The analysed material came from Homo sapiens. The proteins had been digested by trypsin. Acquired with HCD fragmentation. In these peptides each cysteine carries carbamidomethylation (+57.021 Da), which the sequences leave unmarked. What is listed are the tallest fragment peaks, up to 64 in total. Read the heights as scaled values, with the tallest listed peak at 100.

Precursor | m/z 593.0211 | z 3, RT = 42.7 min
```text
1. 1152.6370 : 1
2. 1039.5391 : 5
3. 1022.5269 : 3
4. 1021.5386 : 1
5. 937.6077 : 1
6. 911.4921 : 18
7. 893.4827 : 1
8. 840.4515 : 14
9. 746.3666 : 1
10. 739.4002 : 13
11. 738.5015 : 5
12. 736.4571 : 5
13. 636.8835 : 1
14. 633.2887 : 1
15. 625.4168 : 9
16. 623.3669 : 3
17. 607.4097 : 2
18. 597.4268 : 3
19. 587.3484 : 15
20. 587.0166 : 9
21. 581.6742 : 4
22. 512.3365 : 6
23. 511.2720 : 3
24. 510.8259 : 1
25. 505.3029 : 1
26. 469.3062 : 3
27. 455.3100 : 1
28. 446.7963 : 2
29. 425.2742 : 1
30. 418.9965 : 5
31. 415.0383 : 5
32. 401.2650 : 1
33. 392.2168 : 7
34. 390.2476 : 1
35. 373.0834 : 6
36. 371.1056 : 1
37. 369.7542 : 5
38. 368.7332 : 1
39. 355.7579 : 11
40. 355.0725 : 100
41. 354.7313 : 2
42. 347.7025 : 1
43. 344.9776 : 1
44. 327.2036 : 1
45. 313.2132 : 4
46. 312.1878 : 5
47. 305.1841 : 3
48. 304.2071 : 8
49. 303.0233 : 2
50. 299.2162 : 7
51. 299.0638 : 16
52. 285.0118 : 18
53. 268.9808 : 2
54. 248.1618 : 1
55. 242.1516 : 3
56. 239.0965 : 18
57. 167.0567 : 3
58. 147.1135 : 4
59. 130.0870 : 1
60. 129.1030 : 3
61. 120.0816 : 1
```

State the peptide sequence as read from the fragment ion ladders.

Neutral precursor mass: 1776.041 Da, from m/z 593.0211 at charge 3+.

y series, read from the C-terminus, beginning at water plus a proton (19.018):
y1 147.1135: +128.0957 = K
y2 248.1618: +101.0483 = T
y3 305.1841: +57.0223 = G
y4 392.2168: +87.0327 = S
y5 505.3029: +113.0861 = L/I
y7 739.4002: +234.0973 = possibly A + Y, or F + S, or H + P (order not shown)
y8 840.4515: +101.0513 = T
y9 911.4921: +71.0406 = A
y10 1039.5391: +128.0470 = Q
y11 1152.6370: +113.0979 = L/I
Beyond the last y ion, up to the whole peptide (MH+): 624.41 = an unassigned stretch

Here is the b series, read from the N-terminus and starting from a proton (1.007):
b? 512.3365: +511.3292 = an unassigned stretch
b? 625.4168: +113.0803 = L/I
b? 738.5015: +113.0847 = L/I
b? 937.6077: +199.1062 = possibly A + Q (order not shown)

These steps get as far as [511.3292]LLQAT[234.0973]LSGTK, leaving the gaps open. L = Leu or Ile.

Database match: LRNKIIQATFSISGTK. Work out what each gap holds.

Gap 511.3292 -> LRNK (511.323)
Gap 234.0973 -> FS (234.100)
Whole peptide: calculated 1776.026 Da, measured 1776.041.

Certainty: 99%
Ion assignments: {"120.0816": "immonium F", "129.1030": "y1-H2O+", "130.0870": "y1-NH3+", "147.1135": "y1+", "248.1618": "y2+", "304.2071": "b5-H2O++", "305.1841": "y3+", "313.2132": "b5++", "369.7542": "b6++", "392.2168": "y4+", "425.2742": "b7-NH3++", "469.3062": "b8++", "505.3029": "y5+", "510.8259": "b9-H2O++", "511.2720": "y10-H2O++", "512.3365": "b4+", "587.0166": "precursor-H2O+++", "587.3484": "precursor-NH3+++", "597.4268": "a5+", "607.4097": "b5-H2O+", "625.4168": "b5+", "636.8835": "b11++", "738.5015": "b6+", "739.4002": "y7+", "840.4515": "y8+", "893.4827": "y9-H2O+", "911.4921": "y9+", "937.6077": "b8+", "1021.5386": "y10-H2O+", "1022.5269": "y10-NH3+", "1039.5391": "y10+", "1152.6370": "y11+"}